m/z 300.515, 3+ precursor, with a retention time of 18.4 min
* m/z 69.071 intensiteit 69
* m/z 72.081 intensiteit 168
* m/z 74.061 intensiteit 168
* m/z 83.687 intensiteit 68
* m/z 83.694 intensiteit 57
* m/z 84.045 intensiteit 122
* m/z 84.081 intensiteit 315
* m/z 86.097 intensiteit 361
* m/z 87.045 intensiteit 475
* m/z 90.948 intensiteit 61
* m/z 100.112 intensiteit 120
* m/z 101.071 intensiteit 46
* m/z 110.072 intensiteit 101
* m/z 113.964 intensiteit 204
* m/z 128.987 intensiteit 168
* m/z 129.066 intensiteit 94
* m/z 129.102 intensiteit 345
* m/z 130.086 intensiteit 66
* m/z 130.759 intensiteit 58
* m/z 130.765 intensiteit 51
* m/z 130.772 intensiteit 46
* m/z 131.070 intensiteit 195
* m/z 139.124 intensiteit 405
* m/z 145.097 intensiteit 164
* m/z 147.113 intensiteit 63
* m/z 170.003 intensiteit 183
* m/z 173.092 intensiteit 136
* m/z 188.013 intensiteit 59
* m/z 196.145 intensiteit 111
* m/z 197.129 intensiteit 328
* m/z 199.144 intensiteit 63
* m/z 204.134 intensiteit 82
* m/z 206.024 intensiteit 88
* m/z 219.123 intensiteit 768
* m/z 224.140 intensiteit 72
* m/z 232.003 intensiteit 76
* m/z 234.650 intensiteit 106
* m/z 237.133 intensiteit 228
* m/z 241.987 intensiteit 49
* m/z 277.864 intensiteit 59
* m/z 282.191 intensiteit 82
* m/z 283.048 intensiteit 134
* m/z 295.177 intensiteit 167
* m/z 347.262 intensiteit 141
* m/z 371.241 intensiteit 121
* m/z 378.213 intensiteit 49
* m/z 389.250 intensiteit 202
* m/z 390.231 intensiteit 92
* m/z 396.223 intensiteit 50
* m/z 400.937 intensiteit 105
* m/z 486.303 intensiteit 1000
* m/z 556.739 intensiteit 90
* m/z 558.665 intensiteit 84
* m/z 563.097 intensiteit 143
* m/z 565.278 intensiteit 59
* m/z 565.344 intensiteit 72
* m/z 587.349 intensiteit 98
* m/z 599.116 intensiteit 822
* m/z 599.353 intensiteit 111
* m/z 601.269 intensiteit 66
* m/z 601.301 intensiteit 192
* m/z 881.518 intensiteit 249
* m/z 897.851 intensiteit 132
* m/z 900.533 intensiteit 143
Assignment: QIATPGKGK (confidence 0.99)
Modifications: none; Bonds covered: 5 of 8; Organism: Homo sapiens; Order taken from the database: Q1-A3, G6-K7
Peak annotations: y5 = 486.303; imm(L/I) = 86.097; y1-H2O = 129.102; imm(K-NH3) = 84.081; y4 = 389.250; y1++ = 74.061; b3-H2O = 295.177; imm(Q-NH3) = 84.045; y4-H2O = 371.241; y6 = 587.349; y2 = 204.134; b2-H2O = 224.140; y1-NH3 = 130.086; y1 = 147.113; b4-H2O = 396.223; a1 = 101.071

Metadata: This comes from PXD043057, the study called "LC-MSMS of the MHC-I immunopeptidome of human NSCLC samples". The sample analysed here came from Homo sapiens. The sample: material: lung tumor tissue; clinical group: non-small cell lung carcinoma; extract: MHC class I immunoprecipitation (W6/32), eluted peptides. Digestion enzyme: none used. MS instrument: orbitrap.